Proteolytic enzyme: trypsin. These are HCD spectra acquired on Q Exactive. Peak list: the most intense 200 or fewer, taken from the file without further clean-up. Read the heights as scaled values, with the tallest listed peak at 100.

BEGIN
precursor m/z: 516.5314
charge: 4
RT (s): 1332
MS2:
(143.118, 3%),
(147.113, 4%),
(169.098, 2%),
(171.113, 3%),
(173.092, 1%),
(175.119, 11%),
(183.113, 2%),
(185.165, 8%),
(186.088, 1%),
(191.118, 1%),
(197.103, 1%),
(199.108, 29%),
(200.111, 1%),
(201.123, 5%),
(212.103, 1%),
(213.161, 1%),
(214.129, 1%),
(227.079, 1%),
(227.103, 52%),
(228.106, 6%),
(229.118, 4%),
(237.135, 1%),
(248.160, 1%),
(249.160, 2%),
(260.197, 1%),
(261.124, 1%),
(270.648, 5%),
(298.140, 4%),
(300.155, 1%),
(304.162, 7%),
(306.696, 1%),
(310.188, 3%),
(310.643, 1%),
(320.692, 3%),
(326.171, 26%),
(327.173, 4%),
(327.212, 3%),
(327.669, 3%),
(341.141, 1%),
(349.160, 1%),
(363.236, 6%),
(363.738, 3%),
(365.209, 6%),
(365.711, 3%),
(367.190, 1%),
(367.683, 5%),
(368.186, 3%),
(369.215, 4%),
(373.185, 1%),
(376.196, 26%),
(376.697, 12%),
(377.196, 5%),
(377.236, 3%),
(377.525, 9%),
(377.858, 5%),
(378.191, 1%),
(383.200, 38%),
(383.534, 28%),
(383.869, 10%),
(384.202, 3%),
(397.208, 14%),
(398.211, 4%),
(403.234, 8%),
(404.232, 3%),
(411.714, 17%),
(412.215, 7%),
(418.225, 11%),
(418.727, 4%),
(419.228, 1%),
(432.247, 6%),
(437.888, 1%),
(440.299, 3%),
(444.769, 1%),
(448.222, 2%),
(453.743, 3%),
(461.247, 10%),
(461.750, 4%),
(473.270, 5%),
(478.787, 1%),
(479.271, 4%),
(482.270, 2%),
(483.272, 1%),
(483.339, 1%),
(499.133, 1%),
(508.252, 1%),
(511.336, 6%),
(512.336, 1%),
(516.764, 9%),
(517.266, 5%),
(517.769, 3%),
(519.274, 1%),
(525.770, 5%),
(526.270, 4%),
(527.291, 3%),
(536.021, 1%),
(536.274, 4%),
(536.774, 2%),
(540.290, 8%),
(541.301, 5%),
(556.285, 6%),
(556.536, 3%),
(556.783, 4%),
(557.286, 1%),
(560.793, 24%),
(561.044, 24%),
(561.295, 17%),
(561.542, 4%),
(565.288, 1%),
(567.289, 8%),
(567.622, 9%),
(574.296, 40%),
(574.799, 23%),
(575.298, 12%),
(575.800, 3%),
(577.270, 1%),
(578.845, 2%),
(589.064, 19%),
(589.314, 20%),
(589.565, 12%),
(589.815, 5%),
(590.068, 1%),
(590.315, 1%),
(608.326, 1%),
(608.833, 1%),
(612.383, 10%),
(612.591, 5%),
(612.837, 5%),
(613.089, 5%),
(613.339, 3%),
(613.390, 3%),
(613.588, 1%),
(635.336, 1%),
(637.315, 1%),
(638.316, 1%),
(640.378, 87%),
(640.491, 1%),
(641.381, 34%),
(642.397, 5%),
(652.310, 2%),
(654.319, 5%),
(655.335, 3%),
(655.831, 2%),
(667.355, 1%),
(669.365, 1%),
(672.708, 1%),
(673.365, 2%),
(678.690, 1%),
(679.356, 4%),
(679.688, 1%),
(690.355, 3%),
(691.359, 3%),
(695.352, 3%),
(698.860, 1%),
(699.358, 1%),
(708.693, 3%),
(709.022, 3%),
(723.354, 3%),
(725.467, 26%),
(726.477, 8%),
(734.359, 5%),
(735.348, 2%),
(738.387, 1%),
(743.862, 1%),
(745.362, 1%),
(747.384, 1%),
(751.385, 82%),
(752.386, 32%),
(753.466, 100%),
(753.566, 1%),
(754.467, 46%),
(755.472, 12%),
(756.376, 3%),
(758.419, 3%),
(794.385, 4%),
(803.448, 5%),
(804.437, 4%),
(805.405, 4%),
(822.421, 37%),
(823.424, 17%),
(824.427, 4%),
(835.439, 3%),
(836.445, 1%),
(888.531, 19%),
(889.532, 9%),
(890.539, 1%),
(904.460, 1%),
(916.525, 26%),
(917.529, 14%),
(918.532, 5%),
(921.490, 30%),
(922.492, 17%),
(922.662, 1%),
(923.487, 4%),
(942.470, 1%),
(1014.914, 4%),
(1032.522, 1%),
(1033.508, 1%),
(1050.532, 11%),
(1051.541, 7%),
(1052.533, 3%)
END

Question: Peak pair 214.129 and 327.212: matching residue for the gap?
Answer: Peak-to-peak difference 113.083; matches leucine or isoleucine (L/I), residue mass 113.084.

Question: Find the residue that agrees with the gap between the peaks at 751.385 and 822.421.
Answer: That is a gap of 71.036, so it matches alanine (A) (residue mass 71.037).

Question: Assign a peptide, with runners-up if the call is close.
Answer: GRIIAELYPEVAPNHVER (prob. 99%)

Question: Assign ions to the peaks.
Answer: 753.47 is b7+ | 640.38 is b6+ | 751.39 is y6+ | 227.10 is internal PE | 754.47 is b7+ isotope | 574.30 is y10++ | 383.20 is y10+++ | 822.42 is y7+ | 641.38 is b6+ isotope | 752.39 is y6+ isotope | 921.49 is y8+ | 199.11 is internal PE-CO | 383.53 is y10+++ isotope | 916.53 is b8+ | 376.20 is y6++ | 326.17 is internal PEV | 725.47 is a7+ | 574.80 is y10++ isotope | 888.53 is a8+ | 823.42 is y7+ isotope | 922.49 is y8+ isotope | 411.71 is y7++ | 917.53 is b8+ isotope | 397.21 is internal PEVA | 755.47 is b7+ 2nd isotope | 376.70 is y6++ isotope | 575.30 is y10++ 2nd isotope | 1050.53 is y9+ | 175.12 is y1+ | 383.87 is y10+++ 2nd isotope | 612.38 is a6+ | 461.25 is y8++ | 889.53 is a8+ isotope | 726.48 is a7+ isotope | 540.29 is y4+ | 403.23 is y3+ | 1051.54 is y9+ isotope | 412.22 is y7++ isotope | 304.16 is y2+ | 511.34 is b5+ | 228.11 is internal PE isotope | 734.36 is y6-NH3+ | 270.65 is y4++ | 367.68 is y6-NH3++ | 377.20 is y6++ 2nd isotope | 612.84 is b11-NH3++ | 525.77 is y9++ | 201.12 is internal EV-CO | 918.53 is b8+ 2nd isotope | 923.49 is y8+ 2nd isotope | 327.17 is internal PEV isotope | 229.12 is internal EV | 526.27 is y9++ isotope | 461.75 is y8++ isotope | 824.43 is y7+ 2nd isotope | 398.21 is internal PEVA isotope | 143.12 is internal VA-CO | 440.30 is b4+ | 368.19 is y6-NH3++ isotope | 327.21 is b3+ | 171.11 is internal VA | 327.67 is y5++ | 310.19 is b3-NH3+ | 320.69 is b6++ | 613.34 is b11-NH3++ isotope | 575.80 is y10++ 3rd isotope | 384.20 is y10+++ 3rd isotope | 377.24 is b7++ | 169.10 is internal AP | 200.11 is internal PE-CO isotope | 212.10 is internal PN | 349.16 is internal PNH | 669.37 is y17+++ | 577.27 is internal PNHVE | 890.54 is a8+ 2nd isotope | 483.34 is a5+ | 300.16 is internal EVA | 512.34 is b5+ isotope | 261.12 is internal YP | 214.13 is b2+ | 237.14 is internal HV | 1033.51 is y9-NH3+ | 197.10 is b2-NH3+ | 1032.52 is y9-H2O+ | 367.19 is y6-H2O++ | 565.29 is y10-H2O++ | 904.46 is y8-NH3+

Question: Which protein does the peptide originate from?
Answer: Peptidyl-prolyl cis-trans isomerase (CCNA_01653, A0A0H3C9Y1), residues 46 to 63.

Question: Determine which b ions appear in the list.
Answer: b2, b3, b4, b5, b6, b7 and b8.